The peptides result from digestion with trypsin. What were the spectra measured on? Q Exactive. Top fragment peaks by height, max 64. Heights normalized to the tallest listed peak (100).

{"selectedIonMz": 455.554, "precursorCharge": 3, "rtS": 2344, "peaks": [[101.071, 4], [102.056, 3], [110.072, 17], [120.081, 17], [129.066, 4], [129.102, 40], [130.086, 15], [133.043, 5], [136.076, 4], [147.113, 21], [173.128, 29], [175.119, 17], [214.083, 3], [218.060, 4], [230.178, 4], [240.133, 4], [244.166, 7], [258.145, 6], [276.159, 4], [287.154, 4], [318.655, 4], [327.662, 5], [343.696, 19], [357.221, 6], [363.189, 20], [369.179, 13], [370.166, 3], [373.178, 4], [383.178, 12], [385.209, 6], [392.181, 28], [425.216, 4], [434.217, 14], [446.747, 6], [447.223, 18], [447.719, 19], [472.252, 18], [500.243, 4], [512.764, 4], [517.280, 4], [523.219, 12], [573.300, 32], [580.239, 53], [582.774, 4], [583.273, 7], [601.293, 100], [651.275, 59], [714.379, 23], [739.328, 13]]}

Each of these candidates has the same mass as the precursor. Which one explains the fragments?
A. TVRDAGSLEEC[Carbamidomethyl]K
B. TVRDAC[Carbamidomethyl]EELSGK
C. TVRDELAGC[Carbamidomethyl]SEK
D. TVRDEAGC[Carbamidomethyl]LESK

Candidate C: TVRDELAGC[Carbamidomethyl]SEK. How many b and y ions match? 5 for A, 4 for B, 11 for C and 7 for D.

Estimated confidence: 99%
Marked peaks:
- AG-CO internal, 101.071
- immonium E, 102.056
- AG internal, 129.066
- y1-H2O, 129.102
- y1-NH3, 130.086
- immonium C(cam), 133.043
- y1, 147.113
- a2, 173.128
- GC[Carbamidomethyl] internal, 218.060
- y2-H2O, 258.145
- y2, 276.159
- b3, 357.221
- y3, 363.189
- b4, 472.252
- VRDE internal, 500.243
- y4, 523.219
- a5, 573.300
- y5, 580.239
- y10^2+, 582.774
- b5, 601.293
- y6, 651.275
- b6, 714.379